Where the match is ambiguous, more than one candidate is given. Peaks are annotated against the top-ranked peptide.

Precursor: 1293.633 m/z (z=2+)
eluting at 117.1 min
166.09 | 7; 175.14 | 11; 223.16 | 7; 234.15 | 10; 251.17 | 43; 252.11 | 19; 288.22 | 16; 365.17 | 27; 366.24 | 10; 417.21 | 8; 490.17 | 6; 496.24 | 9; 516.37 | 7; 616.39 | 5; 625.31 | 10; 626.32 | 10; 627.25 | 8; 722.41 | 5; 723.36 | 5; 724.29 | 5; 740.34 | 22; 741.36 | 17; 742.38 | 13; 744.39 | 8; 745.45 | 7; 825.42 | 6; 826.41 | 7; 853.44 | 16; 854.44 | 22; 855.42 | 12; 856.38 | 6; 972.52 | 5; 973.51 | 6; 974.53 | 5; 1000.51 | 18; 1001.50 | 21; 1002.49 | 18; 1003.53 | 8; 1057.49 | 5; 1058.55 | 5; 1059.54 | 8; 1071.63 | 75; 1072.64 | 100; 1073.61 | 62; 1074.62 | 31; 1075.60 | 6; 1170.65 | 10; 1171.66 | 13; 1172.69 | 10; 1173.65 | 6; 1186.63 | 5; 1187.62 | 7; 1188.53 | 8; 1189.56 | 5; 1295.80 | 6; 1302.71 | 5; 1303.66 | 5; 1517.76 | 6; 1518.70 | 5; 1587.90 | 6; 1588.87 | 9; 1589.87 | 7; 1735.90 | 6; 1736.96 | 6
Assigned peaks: 175.14 y_1, 288.22 y_2, 417.21 y_3, 516.37 y_4, 744.39 y_6, 974.53 y_8, 1071.63 y_9, 1170.65 y_10, 251.17 b_2, 365.17 b_3, 496.24 b_4, 625.31 b_5, 740.34 b_6, 853.44 b_7, 1000.51 b_8, 1057.49 b_9, 1186.63 b_10, 234.15 b_2-NH3, 722.41 b_6-H2O, 223.16 a_2, 825.42 a_7, 972.52 a_8
Peptide: LHNMEDLFGEVMVPTEEVVEIR - confident, 99%
Mods: none
Formula: C113H180N28O37S2
Monoisotopic mass: 2585.2506 Da
Explained intensity: 38%
Bonds covered: 17 of 21
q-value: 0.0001
Order not fixed by the main ion series: L1-H2, V11-M12, T15-E16, E17-V18

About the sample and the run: The proteins were cleaved with trypsin. The instrument was Orbitrap Fusion, and the fragmentation method was HCD. Fragment tolerance: 0.5 m/z.